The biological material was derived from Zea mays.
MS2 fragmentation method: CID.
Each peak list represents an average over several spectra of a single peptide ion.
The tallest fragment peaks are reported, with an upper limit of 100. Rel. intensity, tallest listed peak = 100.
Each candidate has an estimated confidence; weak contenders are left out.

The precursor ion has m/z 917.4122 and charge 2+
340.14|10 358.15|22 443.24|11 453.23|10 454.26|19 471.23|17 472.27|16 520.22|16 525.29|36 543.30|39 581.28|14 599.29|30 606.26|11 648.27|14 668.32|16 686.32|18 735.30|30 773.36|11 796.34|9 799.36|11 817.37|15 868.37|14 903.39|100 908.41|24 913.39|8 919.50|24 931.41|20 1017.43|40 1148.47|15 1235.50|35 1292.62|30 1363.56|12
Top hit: EIDLQSMNPASQDEEK (near certain, 99%)
Molecular formula: C74H120N20O32S
Explained intensity: 68%
Backbone bonds with an ion: 10 of 15
Stretches of unproven order: E1-I2, P9-A10, D13-K16
Labelled peaks: 903.39 is y8 | 1017.43 is y9 | 1235.50 is y11 | 599.29 is b5 | 735.30 is y6 | 358.15 is b3 | 931.41 is b8 | 686.32 is b6 | 471.23 is b4 | 668.32 is b6-H2O | 520.22 is y4 | 817.37 is b7 | 1148.47 is y10 | 581.28 is b5-H2O | 648.27 is y5 | 1363.56 is y12 | 799.36 is b7-H2O | 443.24 is a4 | 453.23 is b4-H2O | 340.14 is b3-H2O | 796.34 is y14++ | 913.39 is b8-H2O